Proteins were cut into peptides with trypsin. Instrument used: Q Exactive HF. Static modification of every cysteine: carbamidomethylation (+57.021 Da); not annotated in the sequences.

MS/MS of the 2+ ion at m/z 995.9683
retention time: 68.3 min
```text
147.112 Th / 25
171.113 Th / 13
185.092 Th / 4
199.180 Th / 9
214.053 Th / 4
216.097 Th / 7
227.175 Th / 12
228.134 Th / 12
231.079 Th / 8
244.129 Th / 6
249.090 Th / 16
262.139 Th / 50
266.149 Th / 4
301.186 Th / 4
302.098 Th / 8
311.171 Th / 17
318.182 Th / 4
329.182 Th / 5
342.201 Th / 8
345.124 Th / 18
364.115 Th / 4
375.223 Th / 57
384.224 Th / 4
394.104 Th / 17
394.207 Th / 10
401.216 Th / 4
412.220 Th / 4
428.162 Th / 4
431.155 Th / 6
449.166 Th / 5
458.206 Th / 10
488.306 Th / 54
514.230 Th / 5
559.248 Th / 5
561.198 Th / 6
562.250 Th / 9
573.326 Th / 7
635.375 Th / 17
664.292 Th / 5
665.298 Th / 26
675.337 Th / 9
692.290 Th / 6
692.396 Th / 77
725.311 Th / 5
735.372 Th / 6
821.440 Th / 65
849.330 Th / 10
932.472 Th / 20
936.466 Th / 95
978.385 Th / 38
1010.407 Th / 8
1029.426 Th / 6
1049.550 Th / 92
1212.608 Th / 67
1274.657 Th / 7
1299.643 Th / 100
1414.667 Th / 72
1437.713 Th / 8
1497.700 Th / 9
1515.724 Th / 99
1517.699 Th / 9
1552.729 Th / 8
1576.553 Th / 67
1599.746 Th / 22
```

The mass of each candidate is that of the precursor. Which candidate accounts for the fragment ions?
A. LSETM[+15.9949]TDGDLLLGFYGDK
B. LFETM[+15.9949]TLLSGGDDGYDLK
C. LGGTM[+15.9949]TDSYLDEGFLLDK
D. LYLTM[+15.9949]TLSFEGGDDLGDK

Choice C, LGGTM[+15.9949]TDSYLDEGFLLDK. Ion matches (b and y): 2 for A, 2 for B, 17 for C and 2 for D.

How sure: 0.99
Fragment assignments: y1 (147.112) | y2 (262.139) | y3 (375.223) | y4 (488.306) | y5 (635.375) | y6 (692.396) | y7 (821.440) | y8 (936.466) | y9 (1049.550) | y10 (1212.608) | y11 (1299.643) | y12 (1414.667) | y13 (1515.724) | b2 (171.113) | b3 (228.134) | b4 (329.182) | b7 (692.290) | y2-H2O (244.129) | y13-H2O (1497.700) | b4-H2O (311.171) | b5-CH4SO (412.220) | b5-H2O (458.206) | b6-H2O (559.248) | a4 (301.186) | a7 (664.292) | int(LL-CO) (199.180) | int(GGT) (216.097) | int(LL) (227.175) | int(TM[+15.9949]-H2O) (231.079) | int(TM[+15.9949]) (249.090) | int(DEG) (302.098) | int(GFL) (318.182) | int(LLD) (342.201) | int(M[+15.9949]TD) (364.115) | int(DEGF) (449.166)